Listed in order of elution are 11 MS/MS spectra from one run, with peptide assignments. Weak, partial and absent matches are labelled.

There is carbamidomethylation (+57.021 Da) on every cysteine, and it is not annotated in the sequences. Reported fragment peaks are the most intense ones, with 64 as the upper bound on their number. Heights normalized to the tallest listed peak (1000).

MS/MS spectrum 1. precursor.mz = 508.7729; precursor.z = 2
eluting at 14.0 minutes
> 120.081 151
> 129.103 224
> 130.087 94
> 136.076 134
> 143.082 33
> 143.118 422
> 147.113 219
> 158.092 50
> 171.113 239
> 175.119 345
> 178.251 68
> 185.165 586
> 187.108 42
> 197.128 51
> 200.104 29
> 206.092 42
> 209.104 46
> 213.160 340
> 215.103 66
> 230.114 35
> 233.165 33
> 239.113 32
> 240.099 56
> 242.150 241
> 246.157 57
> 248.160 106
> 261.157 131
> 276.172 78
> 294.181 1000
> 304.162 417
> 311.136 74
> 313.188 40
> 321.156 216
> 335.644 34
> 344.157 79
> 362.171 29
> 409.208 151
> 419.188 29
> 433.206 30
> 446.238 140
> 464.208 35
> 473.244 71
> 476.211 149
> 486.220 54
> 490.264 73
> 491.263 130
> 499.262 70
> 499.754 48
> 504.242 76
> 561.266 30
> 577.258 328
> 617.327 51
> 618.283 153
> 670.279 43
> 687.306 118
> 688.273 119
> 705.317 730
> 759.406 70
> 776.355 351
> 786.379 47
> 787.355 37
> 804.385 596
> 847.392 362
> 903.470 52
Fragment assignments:
129.103	y1-H2O
130.087	y1-NH3
147.113	y1
185.165	a2
213.160	b2
261.157	y2
344.157	y7-H2O^2+
446.238	y4
561.266	y5
618.283	y6
687.306	y7-H2O
705.317	y7
786.379	y8-H2O
787.355	y8-NH3
804.385	y8
Best match: LVVSGDGQNK, probability 99%
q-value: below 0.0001 | Order not fixed by the main ion series: L1-V2, G7-Q8
Further peaks fit a co-eluting peptide: GLAAQTGDER, 2+, precursor 509.25. Ions: b2 171.113, y1 175.119, b3 242.150, y2 304.162, b4 313.188, y3 419.188, y4 476.211, y5 577.258, y7 776.355, y8 847.392

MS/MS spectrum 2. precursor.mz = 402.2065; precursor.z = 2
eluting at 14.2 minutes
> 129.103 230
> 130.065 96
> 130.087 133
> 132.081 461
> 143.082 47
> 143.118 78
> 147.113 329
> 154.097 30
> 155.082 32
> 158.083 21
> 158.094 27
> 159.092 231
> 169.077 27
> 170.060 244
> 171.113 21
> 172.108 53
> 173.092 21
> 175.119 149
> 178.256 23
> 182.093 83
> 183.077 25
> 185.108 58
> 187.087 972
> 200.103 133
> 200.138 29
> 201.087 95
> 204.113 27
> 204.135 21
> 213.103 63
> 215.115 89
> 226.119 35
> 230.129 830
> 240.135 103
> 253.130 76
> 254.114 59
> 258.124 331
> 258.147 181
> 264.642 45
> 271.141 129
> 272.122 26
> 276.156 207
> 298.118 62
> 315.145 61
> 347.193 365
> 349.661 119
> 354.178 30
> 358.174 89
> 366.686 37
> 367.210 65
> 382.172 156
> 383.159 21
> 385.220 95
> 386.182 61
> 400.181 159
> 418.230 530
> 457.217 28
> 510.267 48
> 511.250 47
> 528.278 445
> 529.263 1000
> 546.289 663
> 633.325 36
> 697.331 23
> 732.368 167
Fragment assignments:
129.103	y1-H2O
130.087	y1-NH3
143.082	AA internal
147.113	y1
159.092	immonium W
172.108	QA-CO internal
173.092	AE-CO internal
183.077	AE-H2O internal
200.103	QA internal
201.087	AE internal
230.129	a2
254.114	AAE-H2O internal
258.124	b2
258.147	y2-H2O
264.642	y5-H2O^2+
271.141	QAA internal
272.122	AAE internal
276.156	y2
315.145	WQ internal
347.193	y3
358.174	y6-NH3^2+
366.686	y6^2+
386.182	b3
400.181	QAAE internal
418.230	y4
457.217	b4
528.278	y5-H2O
529.263	y5-NH3
546.289	y5
732.368	y6
Best match: AWQAAEK, probability 99%
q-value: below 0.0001 | Order not fixed by the main ion series: none

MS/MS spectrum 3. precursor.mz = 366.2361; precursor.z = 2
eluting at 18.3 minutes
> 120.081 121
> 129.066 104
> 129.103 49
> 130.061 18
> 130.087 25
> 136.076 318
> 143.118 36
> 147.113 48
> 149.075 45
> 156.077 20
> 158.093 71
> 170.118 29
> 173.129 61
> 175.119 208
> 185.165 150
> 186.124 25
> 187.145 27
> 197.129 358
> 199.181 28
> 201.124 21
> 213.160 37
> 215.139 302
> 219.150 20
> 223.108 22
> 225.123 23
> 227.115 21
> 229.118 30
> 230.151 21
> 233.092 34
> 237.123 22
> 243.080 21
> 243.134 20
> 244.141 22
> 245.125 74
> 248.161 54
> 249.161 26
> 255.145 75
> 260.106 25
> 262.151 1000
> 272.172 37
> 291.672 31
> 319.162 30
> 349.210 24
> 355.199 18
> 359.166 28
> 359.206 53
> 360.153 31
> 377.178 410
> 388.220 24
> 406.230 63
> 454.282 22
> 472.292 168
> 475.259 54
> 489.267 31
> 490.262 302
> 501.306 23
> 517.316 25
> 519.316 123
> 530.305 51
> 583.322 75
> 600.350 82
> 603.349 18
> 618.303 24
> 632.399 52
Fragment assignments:
129.103	y1-H2O
130.087	y1-NH3
147.113	y1
185.165	a2
213.160	b2
230.151	y2-H2O
248.161	y2
349.210	y3
388.220	y4-H2O
406.230	y4
501.306	y5-H2O
519.316	y5
632.399	y6
Best match: VLLGTTK, probability 90%
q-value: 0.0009 | Order not fixed by the main ion series: none

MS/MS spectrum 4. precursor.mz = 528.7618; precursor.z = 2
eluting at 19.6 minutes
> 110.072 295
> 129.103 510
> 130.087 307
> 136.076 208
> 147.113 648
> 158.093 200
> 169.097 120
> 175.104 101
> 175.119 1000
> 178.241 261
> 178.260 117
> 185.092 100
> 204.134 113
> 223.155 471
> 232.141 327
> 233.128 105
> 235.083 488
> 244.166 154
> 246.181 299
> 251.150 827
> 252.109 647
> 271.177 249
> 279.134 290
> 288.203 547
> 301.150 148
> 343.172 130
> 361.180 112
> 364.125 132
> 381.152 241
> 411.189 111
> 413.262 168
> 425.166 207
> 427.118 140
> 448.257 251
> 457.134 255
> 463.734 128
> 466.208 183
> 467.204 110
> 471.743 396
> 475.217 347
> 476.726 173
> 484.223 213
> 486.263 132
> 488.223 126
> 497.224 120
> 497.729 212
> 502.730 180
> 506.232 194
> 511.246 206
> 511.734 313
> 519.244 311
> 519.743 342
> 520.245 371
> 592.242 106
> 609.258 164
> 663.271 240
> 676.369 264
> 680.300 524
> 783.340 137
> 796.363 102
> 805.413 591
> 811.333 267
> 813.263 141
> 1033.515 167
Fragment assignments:
110.072	immonium H
129.103	y1-H2O
130.087	y1-NH3
147.113	y1
235.083	b2-NH3
246.181	y2
252.109	b2
364.125	b3-NH3
381.152	b3
448.257	y4
471.743	y8^2+
520.245	precursor-NH3^2+
592.242	b5-NH3
609.258	b5
663.271	b6-NH3
676.369	y6
680.300	b6
783.340	a7
805.413	y7
811.333	b7
Best match: NHEIDAMVK, probability 99%
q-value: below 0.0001 | Order not fixed by the main ion series: I4-D5

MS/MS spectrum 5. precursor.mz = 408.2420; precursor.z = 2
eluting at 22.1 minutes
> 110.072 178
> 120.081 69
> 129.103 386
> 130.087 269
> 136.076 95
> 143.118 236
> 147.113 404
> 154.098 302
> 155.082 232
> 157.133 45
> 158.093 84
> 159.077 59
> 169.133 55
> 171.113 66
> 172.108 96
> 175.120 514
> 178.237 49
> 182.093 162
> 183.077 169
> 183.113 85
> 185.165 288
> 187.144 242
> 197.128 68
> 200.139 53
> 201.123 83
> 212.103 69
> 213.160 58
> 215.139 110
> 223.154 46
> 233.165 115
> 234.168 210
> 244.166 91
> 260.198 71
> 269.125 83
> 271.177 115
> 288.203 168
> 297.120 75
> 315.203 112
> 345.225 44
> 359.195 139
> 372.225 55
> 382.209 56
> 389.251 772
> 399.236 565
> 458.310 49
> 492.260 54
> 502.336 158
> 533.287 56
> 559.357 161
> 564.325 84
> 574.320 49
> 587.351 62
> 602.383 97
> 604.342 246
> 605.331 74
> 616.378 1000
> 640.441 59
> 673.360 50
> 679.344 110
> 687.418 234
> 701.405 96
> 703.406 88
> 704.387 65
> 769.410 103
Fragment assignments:
143.118	GI-CO internal
158.093	y1-NH3
171.113	GI internal
172.108	a2
175.120	y1
182.093	b2-H2O
183.077	b2-NH3
187.144	IT-CO internal
197.128	IT-H2O internal
215.139	IT internal
271.177	y2-NH3
288.203	y2
297.120	b4-NH3
372.225	y3-NH3
389.251	y3
399.236	precursor-H2O^2+
502.336	y4
559.357	y5
616.378	y6
687.418	y7
Best match: QAGGITLR, probability 99%
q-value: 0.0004 | Order not fixed by the main ion series: none

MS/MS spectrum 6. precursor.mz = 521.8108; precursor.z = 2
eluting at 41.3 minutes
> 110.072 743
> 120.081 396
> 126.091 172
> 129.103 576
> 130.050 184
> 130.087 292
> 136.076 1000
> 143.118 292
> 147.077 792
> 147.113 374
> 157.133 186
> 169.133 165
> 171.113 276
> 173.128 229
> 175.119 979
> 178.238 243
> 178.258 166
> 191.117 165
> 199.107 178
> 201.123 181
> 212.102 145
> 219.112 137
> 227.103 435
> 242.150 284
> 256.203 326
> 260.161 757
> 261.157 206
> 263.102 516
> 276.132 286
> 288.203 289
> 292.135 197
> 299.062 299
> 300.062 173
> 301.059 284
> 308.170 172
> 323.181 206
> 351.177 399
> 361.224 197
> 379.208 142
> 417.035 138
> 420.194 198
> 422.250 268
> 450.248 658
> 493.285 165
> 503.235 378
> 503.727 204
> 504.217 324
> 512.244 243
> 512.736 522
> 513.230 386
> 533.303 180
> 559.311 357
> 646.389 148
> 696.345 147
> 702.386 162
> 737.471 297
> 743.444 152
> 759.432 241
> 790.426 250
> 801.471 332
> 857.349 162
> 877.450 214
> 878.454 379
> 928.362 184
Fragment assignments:
175.119	y1
242.150	b2
702.386	y6
737.471	y7-CH4SO
801.471	y7
Best match: LQVM(ox)APIVR, probability 50%

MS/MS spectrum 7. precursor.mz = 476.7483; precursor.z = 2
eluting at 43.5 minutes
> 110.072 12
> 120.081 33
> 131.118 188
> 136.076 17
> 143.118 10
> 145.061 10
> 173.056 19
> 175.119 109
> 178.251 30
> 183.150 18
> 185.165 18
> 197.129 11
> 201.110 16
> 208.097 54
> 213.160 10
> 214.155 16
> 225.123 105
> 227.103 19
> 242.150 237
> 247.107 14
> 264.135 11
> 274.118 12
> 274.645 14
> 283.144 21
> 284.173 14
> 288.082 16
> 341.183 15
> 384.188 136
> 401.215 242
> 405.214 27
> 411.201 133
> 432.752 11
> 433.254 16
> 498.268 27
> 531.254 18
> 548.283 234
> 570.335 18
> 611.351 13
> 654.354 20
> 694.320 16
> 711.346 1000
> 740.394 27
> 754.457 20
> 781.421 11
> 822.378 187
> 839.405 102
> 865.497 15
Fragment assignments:
120.081	immonium F
136.076	immonium Y
175.119	y1
214.155	a2
225.123	b2-NH3
227.103	PE internal
242.150	b2
274.645	y4^2+
384.188	y3-NH3
401.215	y3
405.214	b3
411.201	y6-H2O^2+
531.254	y4-NH3
548.283	y4
694.320	y5-NH3
711.346	y5
822.378	y6-NH3
839.405	y6
Best match: LQYFPER, probability 98%
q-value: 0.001 | Order not fixed by the main ion series: P5-E6

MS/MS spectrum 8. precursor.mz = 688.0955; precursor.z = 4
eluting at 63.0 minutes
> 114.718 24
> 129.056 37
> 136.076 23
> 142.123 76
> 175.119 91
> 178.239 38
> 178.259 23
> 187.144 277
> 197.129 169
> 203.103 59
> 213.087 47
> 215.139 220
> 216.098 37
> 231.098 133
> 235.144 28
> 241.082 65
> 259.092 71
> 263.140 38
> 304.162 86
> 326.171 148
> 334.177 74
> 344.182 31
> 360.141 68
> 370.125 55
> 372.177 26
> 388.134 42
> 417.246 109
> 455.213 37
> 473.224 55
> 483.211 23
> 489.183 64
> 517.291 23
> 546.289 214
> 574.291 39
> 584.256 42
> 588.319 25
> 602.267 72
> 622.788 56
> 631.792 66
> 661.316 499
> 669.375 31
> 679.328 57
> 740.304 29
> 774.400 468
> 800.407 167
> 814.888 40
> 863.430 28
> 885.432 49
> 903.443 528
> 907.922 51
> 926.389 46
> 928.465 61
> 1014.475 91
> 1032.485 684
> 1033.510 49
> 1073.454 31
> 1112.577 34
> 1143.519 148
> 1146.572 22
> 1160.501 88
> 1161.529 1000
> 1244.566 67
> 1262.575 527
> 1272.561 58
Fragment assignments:
175.119	y1
814.888	y15^2+
863.430	y7
885.432	b19-H2O^2+
907.922	y17^2+
Best match: IAATHAGLTVGEDGASHQAVEDVTLMR, probability 60%
Further peaks fit a co-eluting peptide: ITEEELDELER, 2+, precursor 688.33. Ions: b2 215.139, y2 304.162, b3 344.182, y3 417.246, b4 473.224, y4 546.289, b5 602.267, y5 661.316, y6 774.400, y7 903.443, y8 1032.485, y9 1161.529, y10 1262.575

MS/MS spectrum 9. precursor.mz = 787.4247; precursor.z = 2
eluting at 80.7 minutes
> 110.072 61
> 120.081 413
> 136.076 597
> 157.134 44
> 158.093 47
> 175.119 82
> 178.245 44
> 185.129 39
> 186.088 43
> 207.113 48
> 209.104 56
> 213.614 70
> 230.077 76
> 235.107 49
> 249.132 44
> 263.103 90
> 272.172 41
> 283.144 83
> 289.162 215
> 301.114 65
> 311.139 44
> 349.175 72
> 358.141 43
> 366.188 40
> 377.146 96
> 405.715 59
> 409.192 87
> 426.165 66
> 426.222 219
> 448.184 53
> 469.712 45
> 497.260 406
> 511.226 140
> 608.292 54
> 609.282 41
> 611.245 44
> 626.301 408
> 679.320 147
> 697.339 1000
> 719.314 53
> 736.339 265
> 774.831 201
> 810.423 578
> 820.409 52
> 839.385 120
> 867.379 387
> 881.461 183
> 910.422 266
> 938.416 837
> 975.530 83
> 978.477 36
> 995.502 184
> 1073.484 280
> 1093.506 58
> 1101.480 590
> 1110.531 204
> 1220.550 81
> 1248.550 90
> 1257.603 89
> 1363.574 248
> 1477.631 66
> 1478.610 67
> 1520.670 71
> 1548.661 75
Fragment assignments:
136.076	immonium Y
158.093	y1-NH3
175.119	y1
272.172	y2
839.385	b8-NH3
975.530	y8
Best match: VTANNVEQYLGIPR, probability 60%

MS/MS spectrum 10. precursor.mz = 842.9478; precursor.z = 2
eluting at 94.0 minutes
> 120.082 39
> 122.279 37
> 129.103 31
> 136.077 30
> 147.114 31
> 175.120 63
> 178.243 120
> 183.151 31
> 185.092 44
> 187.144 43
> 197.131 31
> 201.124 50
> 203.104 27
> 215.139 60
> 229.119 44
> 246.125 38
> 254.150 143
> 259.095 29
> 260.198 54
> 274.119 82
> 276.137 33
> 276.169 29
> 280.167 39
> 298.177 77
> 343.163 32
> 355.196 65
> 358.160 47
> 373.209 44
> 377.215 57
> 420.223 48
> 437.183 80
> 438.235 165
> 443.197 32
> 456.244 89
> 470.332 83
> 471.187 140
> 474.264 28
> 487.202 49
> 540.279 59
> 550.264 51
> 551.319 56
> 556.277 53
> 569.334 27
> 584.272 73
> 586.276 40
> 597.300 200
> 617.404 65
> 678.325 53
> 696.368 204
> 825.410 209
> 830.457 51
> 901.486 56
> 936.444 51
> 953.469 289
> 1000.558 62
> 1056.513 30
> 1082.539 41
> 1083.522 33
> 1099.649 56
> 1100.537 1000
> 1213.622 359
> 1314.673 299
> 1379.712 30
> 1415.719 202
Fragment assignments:
120.082	immonium F
129.103	y1-H2O
147.114	y1
201.124	a2
229.119	b2
260.198	y2
358.160	b3
487.202	b4
586.276	b5
830.457	y8
901.486	y9
1000.558	y10
Best match: DLEEVVVAGAFGTHLK, probability 90%
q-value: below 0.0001 | Order not fixed by the main ion series: D1-L2, G9-H14
Further peaks fit a co-eluting peptide: GTITTIFQEVGYTTR, 2+, precursor 843.94. Ions: y1 175.120, y2 276.169, b4 373.209, y3 377.215, y4 540.279, y5 597.300, y6 696.368, y7 825.410, y8 953.469, y9 1100.537, y10 1213.622, y11 1314.673, y12 1415.719

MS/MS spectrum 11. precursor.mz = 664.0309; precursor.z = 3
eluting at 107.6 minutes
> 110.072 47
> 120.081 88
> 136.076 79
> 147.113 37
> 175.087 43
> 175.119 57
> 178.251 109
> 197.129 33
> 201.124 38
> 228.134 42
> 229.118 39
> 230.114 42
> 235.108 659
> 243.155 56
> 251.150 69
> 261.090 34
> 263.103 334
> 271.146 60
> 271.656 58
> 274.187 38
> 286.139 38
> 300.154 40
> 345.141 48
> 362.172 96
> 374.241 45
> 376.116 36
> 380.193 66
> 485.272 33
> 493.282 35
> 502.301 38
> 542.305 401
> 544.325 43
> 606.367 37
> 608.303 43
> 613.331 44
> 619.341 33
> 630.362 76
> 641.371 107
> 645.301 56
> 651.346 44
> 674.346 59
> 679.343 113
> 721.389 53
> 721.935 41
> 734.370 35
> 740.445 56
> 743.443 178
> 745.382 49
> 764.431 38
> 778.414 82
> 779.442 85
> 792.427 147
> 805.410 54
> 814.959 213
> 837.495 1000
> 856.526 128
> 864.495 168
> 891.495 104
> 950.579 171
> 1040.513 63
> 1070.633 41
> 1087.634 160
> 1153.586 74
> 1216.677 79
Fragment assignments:
110.072	immonium H
120.081	immonium F
175.119	y1
197.129	PV internal
201.124	DL-CO internal
229.118	DL internal
235.108	a2
251.150	HL internal
263.103	b2
271.656	y5^2+
286.139	VAD internal
300.154	ADL internal
362.172	b3
380.193	LEH internal
542.305	y5
544.325	y10^2+
641.371	y6
721.935	y13^2+
740.445	y7
779.442	y14^2+
814.959	y15^2+
837.495	y8
864.495	y16^2+
950.579	y9
1040.513	b9
1087.634	y10
1153.586	b10
1216.677	y11
Best match: DFVADLLEHLPVVPNVGR, probability 99%
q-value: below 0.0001 | Order not fixed by the main ion series: D1-F2, P14-G17

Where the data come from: The sample was obtained from Moorella thermoacetica ATCC 39073. Sample conditions: strain: ATCC 39073. Enzymatic digestion was performed using trypsin. MS2 spectra: HCD, acquired on Orbitrap Fusion Lumos.